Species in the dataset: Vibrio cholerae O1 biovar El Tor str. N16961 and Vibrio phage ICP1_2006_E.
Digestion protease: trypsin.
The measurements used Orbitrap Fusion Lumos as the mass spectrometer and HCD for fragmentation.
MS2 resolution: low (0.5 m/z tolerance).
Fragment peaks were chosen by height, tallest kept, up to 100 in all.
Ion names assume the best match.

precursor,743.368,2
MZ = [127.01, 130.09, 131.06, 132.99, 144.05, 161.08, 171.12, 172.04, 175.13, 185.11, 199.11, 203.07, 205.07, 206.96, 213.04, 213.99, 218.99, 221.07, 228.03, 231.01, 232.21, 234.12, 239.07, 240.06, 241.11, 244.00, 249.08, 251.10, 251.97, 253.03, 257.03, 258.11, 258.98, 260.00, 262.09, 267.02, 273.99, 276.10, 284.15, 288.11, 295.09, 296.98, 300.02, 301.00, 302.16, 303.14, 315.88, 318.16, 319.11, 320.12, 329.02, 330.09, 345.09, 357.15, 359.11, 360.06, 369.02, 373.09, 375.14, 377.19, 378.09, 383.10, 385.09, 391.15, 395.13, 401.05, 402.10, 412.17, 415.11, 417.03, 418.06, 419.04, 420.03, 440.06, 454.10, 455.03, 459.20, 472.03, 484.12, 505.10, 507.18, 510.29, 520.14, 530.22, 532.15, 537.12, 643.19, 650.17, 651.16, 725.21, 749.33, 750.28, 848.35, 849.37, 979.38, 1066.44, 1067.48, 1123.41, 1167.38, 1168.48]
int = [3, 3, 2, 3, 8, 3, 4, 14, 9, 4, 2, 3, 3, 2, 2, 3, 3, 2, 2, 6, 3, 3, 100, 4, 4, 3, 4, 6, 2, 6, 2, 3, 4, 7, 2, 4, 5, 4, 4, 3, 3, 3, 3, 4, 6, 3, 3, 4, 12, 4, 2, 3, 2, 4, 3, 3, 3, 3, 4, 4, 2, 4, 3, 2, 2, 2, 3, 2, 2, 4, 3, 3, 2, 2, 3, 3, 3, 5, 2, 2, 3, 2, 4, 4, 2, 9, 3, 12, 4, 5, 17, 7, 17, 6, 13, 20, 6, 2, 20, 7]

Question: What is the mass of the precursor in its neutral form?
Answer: 1484.721 Da = 2 × (m/z − 1.00728).

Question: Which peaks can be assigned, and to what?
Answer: a2 (144.05); b2 (172.04); y1 (175.13); y2-H2O (258.11); y2 (276.10); b3-H2O (301.00); b3 (319.11); y3-H2O (359.11); y3 (377.19); b4-H2O (402.10); b5 (507.18); y4-NH3 (520.14); y4 (537.12); y5 (650.17); y5 M+1 (651.16); y6 (749.33); y6 M+1 (750.28); y7 (848.35); y7 M+1 (849.37); y8 (979.38); y9 (1066.44); y9 M+1 (1067.48); y10 (1167.38); y10 M+1 (1168.48)

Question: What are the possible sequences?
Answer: NGFTSMVVLC[Carbamidomethyl]TTR (0.99)

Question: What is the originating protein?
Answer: Putative major head protein (ORF122, F1D1E5, Vibrio phage), residues 199 to 211.

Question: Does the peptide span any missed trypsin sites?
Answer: None.

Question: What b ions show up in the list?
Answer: b2, b3 and b5.

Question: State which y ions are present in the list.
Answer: y1, y2, y3, y4, y5, y6, y7, y8, y9 and y10.